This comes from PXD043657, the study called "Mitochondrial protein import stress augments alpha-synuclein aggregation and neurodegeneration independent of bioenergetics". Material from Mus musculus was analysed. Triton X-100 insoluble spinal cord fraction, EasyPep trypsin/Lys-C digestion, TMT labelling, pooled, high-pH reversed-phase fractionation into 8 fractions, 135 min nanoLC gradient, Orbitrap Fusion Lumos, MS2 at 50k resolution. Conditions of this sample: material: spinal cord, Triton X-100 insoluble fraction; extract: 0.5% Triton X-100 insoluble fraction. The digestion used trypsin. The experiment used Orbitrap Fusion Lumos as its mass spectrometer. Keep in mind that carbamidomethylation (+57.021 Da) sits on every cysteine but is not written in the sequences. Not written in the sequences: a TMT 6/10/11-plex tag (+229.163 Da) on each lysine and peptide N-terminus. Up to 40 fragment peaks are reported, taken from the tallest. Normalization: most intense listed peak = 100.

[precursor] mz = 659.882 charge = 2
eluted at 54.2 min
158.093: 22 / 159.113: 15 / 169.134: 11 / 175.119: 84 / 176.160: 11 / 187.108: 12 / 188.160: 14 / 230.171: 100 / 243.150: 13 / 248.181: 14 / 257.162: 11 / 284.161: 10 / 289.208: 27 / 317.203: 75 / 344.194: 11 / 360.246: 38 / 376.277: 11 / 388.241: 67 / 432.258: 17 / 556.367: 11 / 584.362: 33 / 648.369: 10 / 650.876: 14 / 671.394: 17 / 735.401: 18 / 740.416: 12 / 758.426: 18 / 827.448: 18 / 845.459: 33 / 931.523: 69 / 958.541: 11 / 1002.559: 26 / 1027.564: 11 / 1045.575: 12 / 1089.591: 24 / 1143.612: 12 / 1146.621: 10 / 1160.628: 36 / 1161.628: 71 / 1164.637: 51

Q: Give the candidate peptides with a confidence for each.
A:
1. SAPVSSSLSVR (confidence 0.99)

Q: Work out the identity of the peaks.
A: y1-17 (158.093); internal VS-28 (159.113); y1 (175.119); internal VS (187.108); whole tag (230.171); y2-17 (257.162); internal PVS (284.161); a1 (289.208); b1 (317.203); y3-17 (344.194); a2 (360.246); b2 (388.241); a4 (556.367); b4 (584.362); y6 (648.369); prec-18^2 (650.876); b5 (671.394); y7 (735.401); b6-18 (740.416); b6 (758.426); b7-18 (827.448); b7 (845.459); y9 (931.523); b8 (958.541); y10 (1002.559); b9-18 (1027.564); b9 (1045.575)

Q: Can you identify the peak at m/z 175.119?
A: At m/z 175.119 the ion is y1, which denotes the last residue (R), charge 1+.

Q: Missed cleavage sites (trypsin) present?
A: Missed sites: 0.